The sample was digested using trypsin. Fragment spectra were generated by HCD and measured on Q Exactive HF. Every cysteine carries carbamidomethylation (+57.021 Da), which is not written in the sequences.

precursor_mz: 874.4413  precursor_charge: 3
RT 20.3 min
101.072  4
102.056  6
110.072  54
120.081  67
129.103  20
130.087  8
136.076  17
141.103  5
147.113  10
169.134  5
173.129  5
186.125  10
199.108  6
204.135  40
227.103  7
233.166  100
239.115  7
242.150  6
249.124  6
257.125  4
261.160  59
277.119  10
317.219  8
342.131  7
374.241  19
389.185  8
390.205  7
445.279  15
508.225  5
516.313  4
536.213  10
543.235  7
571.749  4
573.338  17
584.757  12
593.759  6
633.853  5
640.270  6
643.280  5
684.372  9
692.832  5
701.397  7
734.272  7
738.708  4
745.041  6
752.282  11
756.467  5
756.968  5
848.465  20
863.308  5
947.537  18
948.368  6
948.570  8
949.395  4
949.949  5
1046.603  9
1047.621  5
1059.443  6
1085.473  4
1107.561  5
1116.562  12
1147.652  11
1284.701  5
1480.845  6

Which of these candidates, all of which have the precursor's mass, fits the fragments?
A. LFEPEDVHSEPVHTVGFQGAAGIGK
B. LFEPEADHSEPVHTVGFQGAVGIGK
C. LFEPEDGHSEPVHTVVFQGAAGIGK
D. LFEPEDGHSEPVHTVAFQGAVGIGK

C
Matched b and y fragment ions: 12 for A, 7 for B, 17 for C and 12 for D.

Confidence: 99%
Explained peaks:
  101.072 Imm-Q
  102.056 Imm-E
  110.072 Imm-H
  120.081 Imm-F
  129.103 y1-H2O
  130.087 y1-NH3
  147.113 y1
  186.125 y2-H2O
  199.108 EP-CO internal
  204.135 y2
  227.103 EP internal
  233.166 a2
  239.115 HT internal
  242.150 AGI internal
  249.124 FE-CO internal
  257.125 QGA internal
  261.160 b2
  277.119 FE internal
  317.219 y3
  342.131 PED internal
  374.241 y4
  390.205 b3
  445.279 y5
  516.313 y6
  536.213 PEDGH internal
  573.338 y7
  633.853 y13-H2O^2
  684.372 y8-NH3
  701.397 y8
  848.465 y9
  947.537 y10
  1046.603 y11
  1107.561 y22-H2O^2
  1116.562 y22^2
  1147.652 y12
  1284.701 y13
  1480.845 y15